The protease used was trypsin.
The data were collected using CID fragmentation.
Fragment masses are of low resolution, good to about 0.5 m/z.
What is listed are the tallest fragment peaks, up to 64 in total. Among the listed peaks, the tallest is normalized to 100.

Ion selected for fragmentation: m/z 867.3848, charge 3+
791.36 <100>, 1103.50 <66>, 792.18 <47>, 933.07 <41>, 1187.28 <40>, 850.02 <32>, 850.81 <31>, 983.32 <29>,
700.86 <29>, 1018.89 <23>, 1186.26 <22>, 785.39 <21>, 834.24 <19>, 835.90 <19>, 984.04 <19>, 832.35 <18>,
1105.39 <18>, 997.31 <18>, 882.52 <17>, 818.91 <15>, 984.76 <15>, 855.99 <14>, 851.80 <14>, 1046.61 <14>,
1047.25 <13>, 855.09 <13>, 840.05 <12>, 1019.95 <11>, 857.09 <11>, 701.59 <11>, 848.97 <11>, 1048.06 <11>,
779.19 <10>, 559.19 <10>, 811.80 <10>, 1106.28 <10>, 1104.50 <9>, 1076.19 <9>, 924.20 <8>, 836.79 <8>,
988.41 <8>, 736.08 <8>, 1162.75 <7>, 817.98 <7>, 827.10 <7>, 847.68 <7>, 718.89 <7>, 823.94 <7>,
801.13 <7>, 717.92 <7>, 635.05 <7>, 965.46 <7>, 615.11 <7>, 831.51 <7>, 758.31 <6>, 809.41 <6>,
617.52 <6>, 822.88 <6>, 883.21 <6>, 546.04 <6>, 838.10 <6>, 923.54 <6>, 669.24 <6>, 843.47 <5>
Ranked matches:
* VEYGDATTTM[Oxidation]DPADAHSISHYFR: 0.99
Molecular formula: C112H162N30O40S | Precursor mass error: +1.6 ppm | Share of listed intensity explained: 29% | Bonds covered: 10 of 22 | Neutral mass: 2599.133 Da | Order taken from the database: V1-E2, G4-D5, P12-A15, H16-R23
Fragment matches: 791.36 (y21^3) | 933.07 (y16^2) | 983.32 (y17^2) | 700.86 (y12^2) | 1018.89 (y18^2) | 832.35 (y14^2) | 1105.39 (y20^2) | 882.52 (y15^2) | 1046.61 (y8) | 758.31 (y13^2)